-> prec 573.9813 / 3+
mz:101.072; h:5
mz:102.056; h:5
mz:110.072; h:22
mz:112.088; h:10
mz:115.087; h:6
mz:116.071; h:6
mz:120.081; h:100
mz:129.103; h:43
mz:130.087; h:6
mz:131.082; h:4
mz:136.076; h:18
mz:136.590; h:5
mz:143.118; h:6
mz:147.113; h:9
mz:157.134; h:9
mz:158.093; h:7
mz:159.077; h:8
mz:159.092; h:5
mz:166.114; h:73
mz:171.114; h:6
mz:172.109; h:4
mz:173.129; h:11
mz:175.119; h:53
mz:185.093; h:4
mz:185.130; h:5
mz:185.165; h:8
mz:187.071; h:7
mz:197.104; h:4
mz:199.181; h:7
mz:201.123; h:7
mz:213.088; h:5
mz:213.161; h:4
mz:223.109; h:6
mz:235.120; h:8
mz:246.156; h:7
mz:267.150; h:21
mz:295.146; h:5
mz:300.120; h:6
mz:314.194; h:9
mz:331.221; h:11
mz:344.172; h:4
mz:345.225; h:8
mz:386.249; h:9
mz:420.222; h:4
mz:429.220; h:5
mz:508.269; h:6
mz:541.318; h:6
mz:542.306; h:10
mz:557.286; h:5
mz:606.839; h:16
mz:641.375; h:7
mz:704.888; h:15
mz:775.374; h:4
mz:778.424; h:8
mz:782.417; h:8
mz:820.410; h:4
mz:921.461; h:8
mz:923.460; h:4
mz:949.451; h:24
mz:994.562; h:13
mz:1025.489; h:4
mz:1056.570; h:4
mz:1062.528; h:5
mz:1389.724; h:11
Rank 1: FFGRPTGGELVLDRR [99%]
Molecular formula: C77H122N24O21
Matched intensity: 62%
Bonds covered: 7 of 14
Organism: Neurospora crassa
Interpreted peaks: immonium E at 102.056, immonium R-NH3 at 112.088, immonium F at 120.081, internal TG-CO at 131.082, y1-NH3 at 158.093, internal TG at 159.077, y2++ at 166.114, y1 at 175.119, internal LV-CO at 185.165, internal GE at 187.071, internal LV at 213.161, a2 at 267.150, b2 at 295.146, y2-NH3 at 314.194, y2 at 331.221, y6++ at 386.249, y3-NH3 at 429.220, b4 at 508.269, y4-H2O at 541.318, y4-NH3 at 542.306, y11++ at 606.839, y5-NH3 at 641.375, y13-NH3++ at 704.888, y14-NH3++ at 778.424, b8 at 820.410, a9 at 921.461, b9 at 949.451, b10 at 1062.528, b13 at 1389.724

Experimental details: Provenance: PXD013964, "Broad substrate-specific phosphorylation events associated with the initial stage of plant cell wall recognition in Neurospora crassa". The sample analysed here came from Neurospora crassa. Sample conditions: strain: FGSC 2489; genotype: wild type; medium: Vogel's salts, pre-grown on 2% sucrose; treatment: D-galacturonic acid + L-rhamnose; dose: 1 mM each; time: 2 minute. Proteolytic enzyme: trypsin. Spectrometer: Q Exactive.